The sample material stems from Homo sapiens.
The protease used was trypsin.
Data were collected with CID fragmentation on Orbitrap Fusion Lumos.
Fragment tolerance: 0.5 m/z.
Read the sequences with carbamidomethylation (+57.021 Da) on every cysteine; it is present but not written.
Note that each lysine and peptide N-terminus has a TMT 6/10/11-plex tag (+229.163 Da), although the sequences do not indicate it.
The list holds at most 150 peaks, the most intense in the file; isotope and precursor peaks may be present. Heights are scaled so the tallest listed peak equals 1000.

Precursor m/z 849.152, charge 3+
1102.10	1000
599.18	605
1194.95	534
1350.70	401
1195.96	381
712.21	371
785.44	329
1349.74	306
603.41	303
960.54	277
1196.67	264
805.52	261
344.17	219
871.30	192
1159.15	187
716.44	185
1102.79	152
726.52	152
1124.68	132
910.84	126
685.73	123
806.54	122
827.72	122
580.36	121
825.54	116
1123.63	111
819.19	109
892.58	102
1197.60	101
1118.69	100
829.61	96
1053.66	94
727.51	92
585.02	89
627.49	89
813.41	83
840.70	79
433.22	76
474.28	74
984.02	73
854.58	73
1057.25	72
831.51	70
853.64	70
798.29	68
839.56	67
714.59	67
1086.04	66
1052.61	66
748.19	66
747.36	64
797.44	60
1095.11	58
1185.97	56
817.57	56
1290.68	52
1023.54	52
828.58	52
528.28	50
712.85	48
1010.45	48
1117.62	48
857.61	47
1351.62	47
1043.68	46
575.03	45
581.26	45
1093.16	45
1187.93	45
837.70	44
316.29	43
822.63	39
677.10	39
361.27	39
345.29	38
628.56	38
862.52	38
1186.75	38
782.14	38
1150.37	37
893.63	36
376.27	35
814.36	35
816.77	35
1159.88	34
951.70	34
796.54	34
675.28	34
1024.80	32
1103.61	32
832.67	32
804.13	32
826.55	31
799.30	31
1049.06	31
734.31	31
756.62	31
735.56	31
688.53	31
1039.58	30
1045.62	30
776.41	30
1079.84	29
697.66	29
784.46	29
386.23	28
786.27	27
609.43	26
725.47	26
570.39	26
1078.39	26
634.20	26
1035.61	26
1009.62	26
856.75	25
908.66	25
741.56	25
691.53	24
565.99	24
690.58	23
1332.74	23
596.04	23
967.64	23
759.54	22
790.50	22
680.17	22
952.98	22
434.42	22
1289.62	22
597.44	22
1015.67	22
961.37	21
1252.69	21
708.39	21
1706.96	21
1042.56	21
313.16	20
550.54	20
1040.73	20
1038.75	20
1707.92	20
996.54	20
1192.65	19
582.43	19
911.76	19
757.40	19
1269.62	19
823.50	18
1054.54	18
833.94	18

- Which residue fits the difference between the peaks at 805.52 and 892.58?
  The gap amounts to 87.06; the matching residue is serine (S) at residue mass 87.03.

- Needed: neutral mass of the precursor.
  2544.434 Da, which is the difference m/z − 1.00728 multiplied by 3.

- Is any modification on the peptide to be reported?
  No modifications to list.

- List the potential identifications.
  NPSVVIKPEACSPQFGK - 0.99

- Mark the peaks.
  344.17 b1; 376.27 y1; 433.22 y2; 528.28 b3; 580.36 y3; 581.26 y3 isotope; 599.18 b7 2+; 627.49 b4; 628.56 b4 isotope; 712.21 b9 2+; 726.52 b5; 727.51 b5 isotope; 805.52 y5; 806.54 y5 isotope; 827.72 b11 2+; 839.56 b6; 871.30 b12 2+; 892.58 y6; 893.63 y6 isotope; 910.84 y12 2+ or b13-H2O 2+; 960.54 y13 2+; 1009.62 y14 2+; 1052.61 y7; 1102.10 y16 2+; 1123.63 y8; 1196.67 b7; 1197.60 b7 isotope; 1252.69 y9; 1349.74 y10; 1706.96 y11; 1707.92 y11 isotope

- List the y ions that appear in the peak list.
  y1, y2, y3, y5, y6, y7, y8, y9, y10, y11, y13, y14 and y16.